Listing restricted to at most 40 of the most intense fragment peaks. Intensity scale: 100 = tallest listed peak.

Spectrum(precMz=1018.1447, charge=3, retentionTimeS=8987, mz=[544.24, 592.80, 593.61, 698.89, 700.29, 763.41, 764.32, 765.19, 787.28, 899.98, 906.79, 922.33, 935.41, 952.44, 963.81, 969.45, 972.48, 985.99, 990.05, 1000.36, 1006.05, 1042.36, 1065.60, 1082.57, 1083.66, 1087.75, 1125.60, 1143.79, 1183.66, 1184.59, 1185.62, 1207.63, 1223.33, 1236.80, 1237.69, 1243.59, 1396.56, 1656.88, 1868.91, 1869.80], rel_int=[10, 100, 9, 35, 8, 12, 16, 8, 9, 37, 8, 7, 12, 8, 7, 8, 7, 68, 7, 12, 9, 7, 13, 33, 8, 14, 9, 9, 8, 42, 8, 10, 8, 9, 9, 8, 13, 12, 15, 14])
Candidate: NLQGLLQMAITAGSEEPDPPPEPM(+15.99)SEER
Reliability: good, 90%
Elemental formula: C128H206N34O48S2; Calculated mass: 3051.4165 Da; Precursor error: -1.4 ppm; Matched intensity: 78%; Cleavages seen: 12 of 27; Protein match: Hsp70-binding protein 1 (HSPBP1, Q9NZL4); Residues: 44-71; Order not fixed by the main ion series: N1-L6, M8-A9, G13-S14, P17-D18, P20-E22, P23-R28
Ions assigned: 592.80 is y10++, 985.99 is y18++, 1184.59 is y10+, 899.98 is y16++, 698.89 is y12++, 1082.57 is b10+, 764.32 is y6+, 1868.91 is b18+, 1396.56 is y12+, 1065.60 is b10-NH3+, 935.41 is y17++, 763.41 is y13++, 1656.88 is b16+, 544.24 is y9++, 1207.63 is y22++, 1143.79 is y21++, 1183.66 is b11+, 952.44 is b9-NH3+, 700.29 is b14++, 969.45 is b9+, 1083.66 is b10+ isotope, 1185.62 is y10+ isotope, 765.19 is y6+ isotope, 972.48 is y8-H2O+, 1042.36 is y19++

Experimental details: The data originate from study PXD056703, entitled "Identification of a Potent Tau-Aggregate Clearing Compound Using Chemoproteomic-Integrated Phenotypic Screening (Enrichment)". The sample derives from Homo sapiens. Chemoproteomic target identification for a tau-aggregate clearing compound: SH-SY5Y cells were treated with photoaffinity/alkyne probe compounds with or without excess competitor compound, and probe-labelled proteins were enriched and quantified by TMT multiplexing. The study aims to find the protein targets (e.g. ER thioredoxin-domain proteins) that mediate tau aggregate clearance. Sample details: strain: SH-SY5Y; material: cell lysate; extract: streptavidin enrichment of probe-labelled proteins. The peptides result from digestion with trypsin. Note that the data were acquired on Orbitrap Fusion Lumos with CID fragmentation. Fragment tolerance: 0.5 m/z.